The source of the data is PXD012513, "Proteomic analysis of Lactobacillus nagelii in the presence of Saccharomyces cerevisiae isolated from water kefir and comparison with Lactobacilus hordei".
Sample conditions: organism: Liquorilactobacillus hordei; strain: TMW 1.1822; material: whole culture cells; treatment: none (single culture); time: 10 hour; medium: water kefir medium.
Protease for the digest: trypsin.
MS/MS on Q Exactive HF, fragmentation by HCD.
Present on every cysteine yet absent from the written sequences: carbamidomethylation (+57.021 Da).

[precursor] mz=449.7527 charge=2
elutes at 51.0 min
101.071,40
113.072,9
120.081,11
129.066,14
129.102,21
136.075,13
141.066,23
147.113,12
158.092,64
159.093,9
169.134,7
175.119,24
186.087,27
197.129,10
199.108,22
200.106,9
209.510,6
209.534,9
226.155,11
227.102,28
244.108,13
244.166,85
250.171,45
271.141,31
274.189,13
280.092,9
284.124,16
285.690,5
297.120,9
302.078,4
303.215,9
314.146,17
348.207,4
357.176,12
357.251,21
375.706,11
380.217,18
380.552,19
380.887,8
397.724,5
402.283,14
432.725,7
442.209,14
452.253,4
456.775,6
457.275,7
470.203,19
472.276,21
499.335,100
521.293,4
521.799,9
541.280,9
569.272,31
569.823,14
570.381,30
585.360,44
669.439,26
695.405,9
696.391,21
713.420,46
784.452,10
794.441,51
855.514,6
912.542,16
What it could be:
#1 NAQIDLPK	99%
Modifications: none
Molecular formula: C39H67N11O13
Precursor error: -1.3 ppm
Matched intensity: 38%
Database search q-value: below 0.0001
Organism: Liquorilactobacillus hordei
Measured neutral mass: 897.491 Da
Residues whose order the peaks leave open: none
Ion assignments:
101.071,40 imm Q
113.072,9 none
120.081,11 none
129.066,14 none
129.102,21 y1-H2O
136.075,13 none
141.066,23 none
147.113,12 y1
158.092,64 a2
159.093,9 none
169.134,7 none
175.119,24 none
186.087,27 b2
197.129,10 none
199.108,22 none
200.106,9 none
209.510,6 none
209.534,9 none
226.155,11 y2-H2O
227.102,28 none
244.108,13 none
244.166,85 y2
250.171,45 none
271.141,31 none
274.189,13 none
280.092,9 none
284.124,16 none
285.690,5 none
297.120,9 b3-NH3
302.078,4 none
303.215,9 none
314.146,17 b3
348.207,4 y6-H2O^2
357.176,12 internal-QID
357.251,21 y3
375.706,11 none
380.217,18 none
380.552,19 none
380.887,8 none
397.724,5 none
402.283,14 none
432.725,7 none
442.209,14 none
452.253,4 none
456.775,6 none
457.275,7 none
470.203,19 none
472.276,21 y4
499.335,100 none
521.293,4 none
521.799,9 none
541.280,9 none
569.272,31 none
569.823,14 none
570.381,30 none
585.360,44 y5
669.439,26 none
695.405,9 y6-H2O
696.391,21 y6-NH3
713.420,46 y6
784.452,10 y7
794.441,51 none
855.514,6 none
912.542,16 none